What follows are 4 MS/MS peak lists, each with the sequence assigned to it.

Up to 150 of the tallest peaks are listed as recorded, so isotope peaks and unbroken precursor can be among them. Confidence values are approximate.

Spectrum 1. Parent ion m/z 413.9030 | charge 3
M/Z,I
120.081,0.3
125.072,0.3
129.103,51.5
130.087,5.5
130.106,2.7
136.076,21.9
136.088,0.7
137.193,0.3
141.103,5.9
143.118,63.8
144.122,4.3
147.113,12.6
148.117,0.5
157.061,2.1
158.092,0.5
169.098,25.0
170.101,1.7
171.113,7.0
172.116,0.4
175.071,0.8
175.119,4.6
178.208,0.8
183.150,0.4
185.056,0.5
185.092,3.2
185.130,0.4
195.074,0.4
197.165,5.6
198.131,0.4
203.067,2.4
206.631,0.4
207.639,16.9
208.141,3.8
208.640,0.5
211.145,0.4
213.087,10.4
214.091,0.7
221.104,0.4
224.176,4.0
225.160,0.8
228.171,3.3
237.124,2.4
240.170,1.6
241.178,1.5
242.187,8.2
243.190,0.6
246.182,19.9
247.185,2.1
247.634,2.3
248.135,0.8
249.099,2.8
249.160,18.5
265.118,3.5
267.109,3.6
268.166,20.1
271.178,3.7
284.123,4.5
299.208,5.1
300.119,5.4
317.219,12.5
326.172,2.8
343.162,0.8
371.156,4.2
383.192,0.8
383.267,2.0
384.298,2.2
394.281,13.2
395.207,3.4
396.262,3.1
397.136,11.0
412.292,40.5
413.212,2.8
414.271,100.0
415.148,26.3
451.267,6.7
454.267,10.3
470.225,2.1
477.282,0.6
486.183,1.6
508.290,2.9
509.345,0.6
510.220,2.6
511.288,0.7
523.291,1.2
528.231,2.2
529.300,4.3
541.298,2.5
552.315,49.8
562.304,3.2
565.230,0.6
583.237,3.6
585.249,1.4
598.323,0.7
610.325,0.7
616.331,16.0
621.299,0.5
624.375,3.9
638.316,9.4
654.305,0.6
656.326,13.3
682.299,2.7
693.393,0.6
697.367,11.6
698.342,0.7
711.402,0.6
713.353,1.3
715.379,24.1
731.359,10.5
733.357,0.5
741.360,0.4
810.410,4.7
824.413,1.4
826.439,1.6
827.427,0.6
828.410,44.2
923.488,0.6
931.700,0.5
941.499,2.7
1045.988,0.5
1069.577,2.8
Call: GIKLPDSDPAVK, 99%
Fragment matches: 129.103 = y1-H2O; 130.087 = y1-NH3; 130.106 = y1-H2O 13C; 141.103 = b3-H2O^2+; 143.118 = a2; 144.122 = a2 13C; 147.113 = y1; 148.117 = y1 13C; 169.098 = int PA; 170.101 = int PA 13C; 171.113 = b2; 172.116 = b2 13C; 175.071 = int DS-CO; 183.150 = int LP-CO; 185.056 = int DS-H2O; 185.092 = int PD-CO; 203.067 = int DS; 207.639 = y4^2+; 208.141 = y4^2+ 13C; 208.640 = y4^2+ 13C2; 211.145 = int LP; 213.087 = int PD; 214.091 = int PD 13C; 228.171 = y2-H2O; 242.187 = int IK; 243.190 = int IK 13C; 246.182 = y2; 247.185 = y2 13C; 268.166 = int PAV; 284.123 = int DPA; 299.208 = b3; 300.119 = int PDS; 317.219 = y3; 326.172 = int LPD; 371.156 = int SDPA; 383.192 = int DPAV; 384.298 = a4; 394.281 = b4-H2O; 396.262 = y4-H2O; 412.292 = b4; 415.148 = int PDSD; 454.267 = int KLPD; 509.345 = b5; 511.288 = y5-H2O; 529.300 = y5; 583.237 = int PDSDPA; 598.323 = y6-H2O; 616.331 = y6; 624.375 = b6; 693.393 = b7-H2O; 711.402 = b7; 713.353 = y7-H2O; 731.359 = y7; 826.439 = b8; 828.410 = y8; 923.488 = b9; 941.499 = y9

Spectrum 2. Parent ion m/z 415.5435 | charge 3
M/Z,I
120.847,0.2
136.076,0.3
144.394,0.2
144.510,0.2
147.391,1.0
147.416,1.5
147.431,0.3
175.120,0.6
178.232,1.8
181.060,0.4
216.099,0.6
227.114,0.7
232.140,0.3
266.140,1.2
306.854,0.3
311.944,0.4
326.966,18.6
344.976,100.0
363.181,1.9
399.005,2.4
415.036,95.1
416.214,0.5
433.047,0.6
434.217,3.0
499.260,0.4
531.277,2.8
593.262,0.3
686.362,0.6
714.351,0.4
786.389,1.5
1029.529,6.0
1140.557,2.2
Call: SQSRPGTPAMGR, 90%
Fragment matches: 175.120 = y1; 216.099 = b2; 232.140 = y2; 266.140 = y5^2+; 363.181 = y3; 434.217 = y4; 531.277 = y5; 686.362 = a7; 714.351 = b7; 786.389 = y8; 1029.529 = y10; 1140.557 = y11-NH3

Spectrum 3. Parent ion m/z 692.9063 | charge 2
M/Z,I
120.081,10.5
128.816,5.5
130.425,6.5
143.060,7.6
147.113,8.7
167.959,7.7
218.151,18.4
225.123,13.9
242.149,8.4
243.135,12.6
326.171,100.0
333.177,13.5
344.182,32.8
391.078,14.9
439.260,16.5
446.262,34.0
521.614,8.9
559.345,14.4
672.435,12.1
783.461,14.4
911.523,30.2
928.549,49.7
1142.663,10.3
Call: [+42.0106]-SLTIQQIILDAK, 99%
Fragment matches: 147.113 = y1; 218.151 = y2; 225.123 = b2-H2O; 242.149 = int IQ; 243.135 = b2; 326.171 = b3-H2O; 333.177 = y3; 344.182 = b3; 439.260 = b4-H2O; 446.262 = y4; 559.345 = y5; 672.435 = y6; 783.461 = y7-NH3; 911.523 = y8-NH3; 928.549 = y8

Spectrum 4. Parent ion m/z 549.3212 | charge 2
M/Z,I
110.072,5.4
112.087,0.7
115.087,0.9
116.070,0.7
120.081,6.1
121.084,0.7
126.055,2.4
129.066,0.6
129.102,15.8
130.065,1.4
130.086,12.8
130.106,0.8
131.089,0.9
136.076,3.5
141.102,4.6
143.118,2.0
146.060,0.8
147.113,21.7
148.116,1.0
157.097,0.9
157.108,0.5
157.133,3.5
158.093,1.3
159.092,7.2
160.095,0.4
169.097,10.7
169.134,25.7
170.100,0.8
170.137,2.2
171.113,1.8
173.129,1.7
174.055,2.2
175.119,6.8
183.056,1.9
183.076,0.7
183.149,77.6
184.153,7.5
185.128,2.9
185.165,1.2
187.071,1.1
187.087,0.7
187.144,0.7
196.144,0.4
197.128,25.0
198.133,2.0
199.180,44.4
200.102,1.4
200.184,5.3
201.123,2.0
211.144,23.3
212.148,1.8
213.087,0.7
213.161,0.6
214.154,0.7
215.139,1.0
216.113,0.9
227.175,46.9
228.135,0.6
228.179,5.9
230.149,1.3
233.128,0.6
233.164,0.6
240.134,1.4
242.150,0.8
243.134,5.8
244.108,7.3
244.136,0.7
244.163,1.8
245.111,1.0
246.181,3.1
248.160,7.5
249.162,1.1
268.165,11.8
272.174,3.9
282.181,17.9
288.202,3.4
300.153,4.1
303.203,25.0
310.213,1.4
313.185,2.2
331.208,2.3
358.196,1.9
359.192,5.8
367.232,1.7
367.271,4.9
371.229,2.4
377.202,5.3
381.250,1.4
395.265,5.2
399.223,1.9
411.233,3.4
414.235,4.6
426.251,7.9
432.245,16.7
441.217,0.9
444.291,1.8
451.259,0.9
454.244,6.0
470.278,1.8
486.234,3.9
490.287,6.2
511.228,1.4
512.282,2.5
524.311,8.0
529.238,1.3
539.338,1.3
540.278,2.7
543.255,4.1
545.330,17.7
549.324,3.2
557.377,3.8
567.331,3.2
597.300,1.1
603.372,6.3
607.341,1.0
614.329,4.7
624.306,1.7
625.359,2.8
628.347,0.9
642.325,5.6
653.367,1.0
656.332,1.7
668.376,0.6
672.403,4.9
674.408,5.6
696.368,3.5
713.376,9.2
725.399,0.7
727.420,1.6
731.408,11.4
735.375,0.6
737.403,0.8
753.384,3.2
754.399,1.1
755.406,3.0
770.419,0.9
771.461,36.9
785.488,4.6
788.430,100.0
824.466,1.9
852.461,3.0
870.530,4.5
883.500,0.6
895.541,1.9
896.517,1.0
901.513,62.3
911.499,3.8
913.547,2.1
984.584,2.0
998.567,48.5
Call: VPLGWLEGVK, 99%
Fragment matches: 129.102 = y1-H2O; 130.086 = y1-NH3; 130.106 = y1-H2O 13C; 131.089 = y1-NH3 13C; 143.118 = int LG-CO; 147.113 = y1; 148.116 = y1 13C; 157.097 = int GV; 159.092 = Imm-W; 160.095 = Imm-W 13C; 169.134 = a2; 170.137 = a2 13C; 171.113 = int LG; 183.149 = int PL-CO; 184.153 = int PL-CO 13C; 187.071 = int EG; 197.128 = b2; 198.133 = b2 13C; 211.144 = int PL; 212.148 = int PL 13C; 215.139 = int LE-CO; 216.113 = int GW-CO; 243.134 = int LE; 244.108 = int GW; 244.136 = int LE 13C; 245.111 = int GW 13C; 246.181 = y2; 268.165 = int PLG; 300.153 = int LEG; 303.203 = y3; 310.213 = b3; 367.232 = b4; 399.223 = int LEGV; 414.235 = y4-H2O; 432.245 = y4; 451.259 = y8^2+; 454.244 = int PLGW; 470.278 = int LGWL; 486.234 = int GWLE; 545.330 = y5; 549.324 = parent^2+; 567.331 = int PLGWL; 696.368 = int PLGWLE; 731.408 = y6; 770.419 = y7-H2O; 788.430 = y7; 824.466 = a8; 852.461 = b8; 883.500 = y8-H2O; 901.513 = y8; 998.567 = y9

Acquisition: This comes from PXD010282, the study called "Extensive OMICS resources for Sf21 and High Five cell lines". The study covers Spodoptera frugiperda and Trichoplusia ni. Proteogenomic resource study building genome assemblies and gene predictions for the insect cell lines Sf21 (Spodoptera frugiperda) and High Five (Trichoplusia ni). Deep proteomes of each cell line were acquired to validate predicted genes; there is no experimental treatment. The proteins had been digested by trypsin. Note that fragments of known charge are reported as if singly charged.